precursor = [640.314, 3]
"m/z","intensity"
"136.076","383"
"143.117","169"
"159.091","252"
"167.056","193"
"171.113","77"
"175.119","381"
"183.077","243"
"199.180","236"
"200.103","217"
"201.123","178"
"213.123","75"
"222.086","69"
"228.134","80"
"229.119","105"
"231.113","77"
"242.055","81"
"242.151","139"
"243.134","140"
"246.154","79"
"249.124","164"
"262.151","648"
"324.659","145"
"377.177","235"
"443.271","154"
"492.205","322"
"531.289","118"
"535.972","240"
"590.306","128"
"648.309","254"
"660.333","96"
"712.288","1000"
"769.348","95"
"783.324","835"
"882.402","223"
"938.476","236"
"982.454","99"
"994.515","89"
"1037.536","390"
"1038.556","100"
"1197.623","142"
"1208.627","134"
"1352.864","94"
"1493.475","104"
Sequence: AQDYPHLLVVAGYN(+0.98)DSR
Conf.: confident
Runners-up: none in contention
Formula: C85H127N23O28; Calculated monoisotopic mass: 1917.9221 Da; Share of listed intensity explained: 59%; Backbone bonds with an ion: 9 of 16; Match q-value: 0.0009
Peaks accounted for: imm(Y) (136.08); int. VA-28 (143.12); int. VA (171.11); y1 (175.12); b2-17 (183.08); b2 (200.10); int. VAG (228.13); y2 (262.15); y3 (377.18); y4 (492.21); y6 (712.29); y7 (783.32); y8 (882.40); b8 (938.48); b9 (1037.54)

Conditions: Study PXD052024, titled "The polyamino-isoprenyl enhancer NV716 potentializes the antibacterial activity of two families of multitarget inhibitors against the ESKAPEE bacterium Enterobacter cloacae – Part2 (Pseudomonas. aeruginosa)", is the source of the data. The biological source of the sample is Pseudomonas aeruginosa BWHPSA046. Recorded for this sample: strain: PAO1; material: total cell lysate; extract: streptavidin enrichment of desthiobiotin-clicked proteins. The digesting enzyme was trypsin. MS used: Q Exactive Plus. These are deconvoluted peaks, so an ion of higher charge, the precursor included, can appear at its 1+ m/z.